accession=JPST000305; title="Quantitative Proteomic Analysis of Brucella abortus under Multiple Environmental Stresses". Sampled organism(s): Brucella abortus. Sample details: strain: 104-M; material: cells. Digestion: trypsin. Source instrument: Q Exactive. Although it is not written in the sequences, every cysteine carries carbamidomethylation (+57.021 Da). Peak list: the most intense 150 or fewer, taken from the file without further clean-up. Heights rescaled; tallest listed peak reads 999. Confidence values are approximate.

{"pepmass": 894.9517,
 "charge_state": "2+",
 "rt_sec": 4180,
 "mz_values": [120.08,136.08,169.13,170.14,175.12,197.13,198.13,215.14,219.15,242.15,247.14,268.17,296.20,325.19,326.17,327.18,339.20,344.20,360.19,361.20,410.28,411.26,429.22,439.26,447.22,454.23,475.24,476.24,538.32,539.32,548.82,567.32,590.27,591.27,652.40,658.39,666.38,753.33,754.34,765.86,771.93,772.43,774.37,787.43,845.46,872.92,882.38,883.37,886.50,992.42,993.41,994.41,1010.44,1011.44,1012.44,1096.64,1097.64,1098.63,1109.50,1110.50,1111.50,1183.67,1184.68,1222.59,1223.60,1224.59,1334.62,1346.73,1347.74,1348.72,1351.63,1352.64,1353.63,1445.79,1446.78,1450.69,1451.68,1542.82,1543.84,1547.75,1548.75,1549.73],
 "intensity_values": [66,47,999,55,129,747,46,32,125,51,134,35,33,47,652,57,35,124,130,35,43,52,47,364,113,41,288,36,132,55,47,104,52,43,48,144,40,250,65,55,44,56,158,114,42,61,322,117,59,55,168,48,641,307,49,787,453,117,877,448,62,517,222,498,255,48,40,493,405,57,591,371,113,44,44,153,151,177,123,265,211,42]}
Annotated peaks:
136.08 imm. Y
169.13 int PV-CO
170.14 int PV-CO isotope
175.12 y1
197.13 int PV
198.13 int PV isotope
242.15 b3
268.17 int GLP
326.17 int PVE
327.18 int PVE isotope
339.20 b4
439.26 int LPVE
475.24 y3
476.24 y3 isotope
538.32 int PVEIV
539.32 a6
567.32 b6
590.27 y4
666.38 int PVEIVQ
753.33 y5
754.34 y5 isotope
765.86 y12-NH3(2+)
774.37 y12(2+)
882.38 y6
883.37 y6 isotope
992.42 y7-H2O
993.41 y7-NH3
994.41 y7-NH3 isotope
1010.44 y7
1011.44 y7 isotope
1012.44 y7 2nd isotope
1109.50 y8
1110.50 y8 isotope
1111.50 y8 2nd isotope
1222.59 y9
1223.60 y9 isotope
1334.62 y10-NH3
1351.63 y10
1352.64 y10 isotope
1353.63 y10 2nd isotope
1450.69 y11
1547.75 y12
1548.75 y12 isotope
Putative peptide: AGLPVEIVQEYDNWR
Posterior probability: 99%
Mass error: +2.6 ppm; Bond coverage: 11 of 14; Protein match: SH3b domain-containing protein (BruAb1_2149, Q57A90); Protein positions: 72-86; Organism: Brucella abortus; Measured neutral mass: 1787.889 Da
Likely co-fragmented peptide: VFPVYSPIVEGVEVVR, charge 2, m/z 895.00; its peaks: b2 247.14, b3 344.20, y6 658.39, y7 787.43, y8 886.50, y10 1096.64, y11 1183.67, y12 1346.73